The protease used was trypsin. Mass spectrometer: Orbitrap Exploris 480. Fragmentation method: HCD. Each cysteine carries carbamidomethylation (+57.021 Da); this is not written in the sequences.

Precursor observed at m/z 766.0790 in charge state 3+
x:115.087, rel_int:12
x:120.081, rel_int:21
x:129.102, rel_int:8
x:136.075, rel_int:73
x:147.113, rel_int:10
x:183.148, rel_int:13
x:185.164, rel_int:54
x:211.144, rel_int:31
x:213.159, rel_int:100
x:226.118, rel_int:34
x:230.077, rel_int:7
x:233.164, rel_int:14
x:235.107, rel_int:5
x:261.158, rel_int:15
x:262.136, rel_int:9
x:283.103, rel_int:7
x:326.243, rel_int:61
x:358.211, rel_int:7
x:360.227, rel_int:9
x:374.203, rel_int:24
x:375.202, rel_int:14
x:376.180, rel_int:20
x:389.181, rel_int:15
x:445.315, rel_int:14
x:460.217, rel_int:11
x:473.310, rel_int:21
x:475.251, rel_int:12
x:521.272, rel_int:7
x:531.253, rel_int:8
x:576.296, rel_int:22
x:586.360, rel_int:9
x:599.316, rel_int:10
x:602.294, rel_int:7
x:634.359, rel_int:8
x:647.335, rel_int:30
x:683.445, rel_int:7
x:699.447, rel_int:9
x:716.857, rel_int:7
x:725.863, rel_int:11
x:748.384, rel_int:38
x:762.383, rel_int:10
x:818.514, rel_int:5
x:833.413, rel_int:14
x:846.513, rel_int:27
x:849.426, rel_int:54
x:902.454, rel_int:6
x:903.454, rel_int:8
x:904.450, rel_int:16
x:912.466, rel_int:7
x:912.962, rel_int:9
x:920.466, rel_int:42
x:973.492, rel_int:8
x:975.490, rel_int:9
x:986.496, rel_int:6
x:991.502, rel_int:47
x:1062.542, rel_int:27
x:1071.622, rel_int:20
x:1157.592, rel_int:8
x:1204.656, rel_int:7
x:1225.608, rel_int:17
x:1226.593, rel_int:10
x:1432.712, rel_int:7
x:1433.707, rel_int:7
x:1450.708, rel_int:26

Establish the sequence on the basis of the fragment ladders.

A precursor at m/z 766.0790 with charge 3+ means a neutral mass of 2295.215 Da.

y ladder as read from the C-terminus, with water plus a proton (19.018) as the base:
y1 147.113: +128.095 = K
y2 262.136: +115.023 = D
y3 376.180: +114.044 = N
y4 475.251: +99.071 = V
y5 576.296: +101.045 = T
y6 647.335: +71.039 = A
y7 748.384: +101.049 = T
y8 849.426: +101.042 = T
y9 920.466: +71.040 = A
y10 991.502: +71.036 = A
y11 1062.542: +71.040 = A
y12 1225.608: +163.066 = Y
y14 1450.708: +225.100 = a gap that may be P + Q (this step gives no order)
Gap between the last y ion and the whole peptide (MH+): 845.51 = a gap of unknown composition

In the b series, reading runs from the N-terminus and begins at a proton (1.007):
b2 213.159: +212.152 = a gap that may be L/I + V (this step gives no order)
b3 326.243: +113.084 = L/I
b4 473.310: +147.067 = F
b6 683.445: +210.135 = a gap that may be L/I + P (this step gives no order)
b7 846.513: +163.068 = Y
b9 1071.622: +225.109 = a gap that may be P + Q (this step gives no order)

Reading, N- to C-terminus: <gap 212.152>LF<gap 210.135>Y<gap 225.109>YAAATTATVNDK (unresolved stretches are given as masses). L stands for leucine or isoleucine, which have the same mass.

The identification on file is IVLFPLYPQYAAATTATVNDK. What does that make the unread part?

IV accounts for the 212.152 gap (calc. 212.152).
PL accounts for the 210.135 gap (calc. 210.137).
PQ accounts for the 225.109 gap (calc. 225.111).
The peptide's calculated mass is 2295.215 Da.

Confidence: very strong
Peak identities:
147.11: y1+
262.14: y2+
376.18: y3+
475.25: y4+
576.30: y5+
647.34: y6+
748.38: y7+
849.43: y8+
920.47: y9+
991.50: y10+
1062.54: y11+
1225.61: y12+
1450.71: y14+
725.86: y14++
912.47: y17++
213.16: b2+
326.24: b3+
473.31: b4+
683.45: b6+
846.51: b7+
1071.62: b9+
129.10: y1-H2O+
902.45: y9-H2O+
903.45: y9-NH3+
973.49: y10-H2O+
1432.71: y14-H2O+
1433.71: y14-NH3+
716.86: y14-H2O++
185.16: a2+
445.32: a4+
818.51: a7+
183.15: PL-CO internal
211.14: PL internal
226.12: PQ internal
230.08: ND internal
233.16: LF-CO internal
235.11: YA internal
261.16: LF internal
358.21: LFP internal
360.23: VLF internal
374.20: PLY internal
389.18: YPQ internal
460.22: PQYA internal
521.27: FPLY internal
531.25: PQYAA internal
599.32: PLYPQ internal
602.29: PQYAAA internal
762.38: PLYPQY internal
120.08: imm F
136.08: imm Y
912.96: y17++ isotope